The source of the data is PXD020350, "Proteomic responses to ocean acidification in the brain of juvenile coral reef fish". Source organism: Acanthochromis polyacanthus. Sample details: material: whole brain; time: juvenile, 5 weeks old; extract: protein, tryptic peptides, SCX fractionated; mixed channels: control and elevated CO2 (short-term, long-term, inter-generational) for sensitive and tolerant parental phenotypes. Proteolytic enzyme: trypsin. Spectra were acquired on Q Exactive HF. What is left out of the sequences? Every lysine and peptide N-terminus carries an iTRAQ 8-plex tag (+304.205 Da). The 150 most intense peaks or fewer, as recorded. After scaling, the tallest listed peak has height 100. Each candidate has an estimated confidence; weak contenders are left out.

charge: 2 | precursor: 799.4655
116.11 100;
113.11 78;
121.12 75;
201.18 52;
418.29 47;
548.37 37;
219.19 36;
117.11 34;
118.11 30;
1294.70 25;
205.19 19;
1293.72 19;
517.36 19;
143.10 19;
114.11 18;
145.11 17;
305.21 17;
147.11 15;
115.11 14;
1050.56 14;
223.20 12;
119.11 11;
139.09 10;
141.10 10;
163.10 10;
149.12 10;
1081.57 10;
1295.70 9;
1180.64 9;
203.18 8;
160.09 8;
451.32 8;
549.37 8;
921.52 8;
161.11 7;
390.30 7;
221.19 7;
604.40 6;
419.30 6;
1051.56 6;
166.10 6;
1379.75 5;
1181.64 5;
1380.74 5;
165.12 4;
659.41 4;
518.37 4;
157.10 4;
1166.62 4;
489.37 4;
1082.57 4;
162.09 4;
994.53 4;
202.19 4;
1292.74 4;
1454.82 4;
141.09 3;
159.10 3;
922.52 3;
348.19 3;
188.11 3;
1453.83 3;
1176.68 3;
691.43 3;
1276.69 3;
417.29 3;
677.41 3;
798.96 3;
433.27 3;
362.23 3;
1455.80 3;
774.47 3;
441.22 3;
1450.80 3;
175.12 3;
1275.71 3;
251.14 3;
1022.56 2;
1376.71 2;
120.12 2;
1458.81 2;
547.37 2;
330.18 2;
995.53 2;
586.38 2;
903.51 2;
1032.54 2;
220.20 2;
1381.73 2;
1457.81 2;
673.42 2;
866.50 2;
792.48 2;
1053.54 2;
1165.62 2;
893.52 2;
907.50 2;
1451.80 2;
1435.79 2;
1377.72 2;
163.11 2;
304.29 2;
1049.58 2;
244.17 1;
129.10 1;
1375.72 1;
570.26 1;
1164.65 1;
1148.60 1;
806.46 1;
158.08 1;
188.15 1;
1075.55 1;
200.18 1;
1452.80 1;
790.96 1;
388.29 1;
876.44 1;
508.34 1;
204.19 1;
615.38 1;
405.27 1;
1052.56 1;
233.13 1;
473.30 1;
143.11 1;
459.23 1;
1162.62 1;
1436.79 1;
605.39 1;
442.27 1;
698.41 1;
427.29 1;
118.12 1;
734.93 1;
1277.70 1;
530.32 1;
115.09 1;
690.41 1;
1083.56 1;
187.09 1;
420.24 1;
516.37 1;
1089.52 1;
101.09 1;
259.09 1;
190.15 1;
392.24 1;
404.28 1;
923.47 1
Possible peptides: {"LVSSTEEPK": "99%"}
Modifications: only the fixed ones | Formula: C56[13C]14H120N16[15N]2O23 | Calculated mass: 1596.9184 Da | Explained intensity: 58% | Backbone bonds with an ion: 8 of 8 | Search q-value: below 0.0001 | Observed mass: 1596.916 Da | Stretches of unproven order: none
Matched peaks: {"113.11": "reporter", "114.11": "reporter", "115.11": "reporter", "116.11": "reporter", "117.11": "reporter", "118.11": "reporter", "118.12": "reporter", "119.11": "reporter", "120.12": "reporter", "121.12": "reporter", "305.21": "tag ion", "390.30": "a1", "418.29": "b1", "419.30": "b1 iso1", "451.32": "y1", "489.37": "a2", "517.36": "b2", "518.37": "b2 iso1", "548.37": "y2", "549.37": "y2 iso1", "586.38": "b3-H2O", "604.40": "b3", "659.41": "y3-H2O", "673.42": "b4-H2O", "677.41": "y3", "691.43": "b4", "774.47": "b5-H2O", "790.96": "parent-NH3 2+", "792.48": "b5", "806.46": "y4", "893.52": "a6", "903.51": "b6-H2O", "907.50": "y5", "921.52": "b6", "922.52": "b6 iso1", "994.53": "y6", "995.53": "y6 iso1", "1022.56": "a7", "1032.54": "b7-H2O", "1050.56": "b7", "1051.56": "b7 iso1", "1052.56": "b7 iso2", "1081.57": "y7", "1082.57": "y7 iso1", "1162.62": "y8-H2O", "1180.64": "y8", "1181.64": "y8 iso1"}